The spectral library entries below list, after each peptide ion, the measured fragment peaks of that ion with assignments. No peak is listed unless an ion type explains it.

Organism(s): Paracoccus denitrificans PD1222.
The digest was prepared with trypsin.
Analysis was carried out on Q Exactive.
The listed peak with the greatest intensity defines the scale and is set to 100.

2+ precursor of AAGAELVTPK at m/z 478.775
70.066 46 Imm-P
72.082 32 Imm-V
84.045 11 Imm-E-H2O
84.082 13 Imm-K-NH3
86.097 67 Imm-L/I
101.072 17 internal AG-CO
102.056 12 Imm-E
115.087 100 a2
129.066 24 internal AG
129.103 12 y1-H2O
143.082 71 b2
147.113 17 y1
200.103 32 b3
201.087 4 internal AE
226.155 4 y2-H2O
244.166 40 y2
258.109 9 internal GAE
345.213 27 y3
371.192 6 internal GAEL
444.282 7 y4
557.370 14 y5
686.410 16 y6
757.443 7 y7
814.468 39 y8
885.506 4 y9
Assignment confidence: 99%

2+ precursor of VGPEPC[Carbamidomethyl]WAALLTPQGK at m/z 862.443
157.097 6 b2
204.134 18 y2
254.150 18 b3
284.125 38 internal GPE
355.200 31 a4
383.194 34 b4
411.236 8 y4-H2O
429.247 100 y4
444.170 8 internal PC[Carbamidomethyl]W
515.206 16 internal PC[Carbamidomethyl]WA
530.293 51 y5
586.246 9 internal PC[Carbamidomethyl]WAA
643.377 20 y6
671.353 48 y12^2+
699.329 16 internal PC[Carbamidomethyl]WAAL
756.467 17 y7
827.498 28 y8
898.535 26 y9
968.431 6 b9
1084.618 24 y10
1244.653 7 y11
1341.699 86 y12
Assignment confidence: 99%

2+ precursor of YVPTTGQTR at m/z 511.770
72.082 12 Imm-V
74.061 5 Imm-T
84.045 9 Imm-Q-NH3
101.071 9 Imm-Q
131.082 2 internal TG-CO
136.076 76 Imm-Y
159.077 3 internal TG
171.113 27 internal PT-CO
175.119 15 y1
181.098 6 internal PT-H2O
199.108 25 internal PT
235.144 100 a2
263.139 17 b2
276.167 2 y2
371.696 5 y7-H2O^2+
380.701 77 y7^2+
645.332 2 y6-H2O
663.343 46 y6
742.389 4 y7-H2O
743.369 4 y7-NH3
760.396 95 y7
Assignment confidence: 90%

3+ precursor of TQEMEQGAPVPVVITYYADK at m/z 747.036
212.103 7 b2-H2O
230.114 26 b2
262.140 13 y2
296.197 48 internal VPV
333.177 14 y3
359.156 20 b3
389.149 8 internal QEM
409.279 12 internal PVVI
490.196 12 b4
492.318 7 internal PVPVV
496.241 27 y4
510.331 8 internal PVVIT
584.818 32 y10^2+
619.242 10 b5
659.306 27 y5
673.392 7 internal PVVITY
729.284 11 b6-H2O
760.351 52 y6
786.304 9 b7-H2O
804.319 29 b7
857.344 26 b8-H2O
873.435 54 y7
875.352 50 b8
972.506 70 y8
1071.577 18 y9
1168.626 100 y10
1364.745 19 y12
Assignment confidence: 99%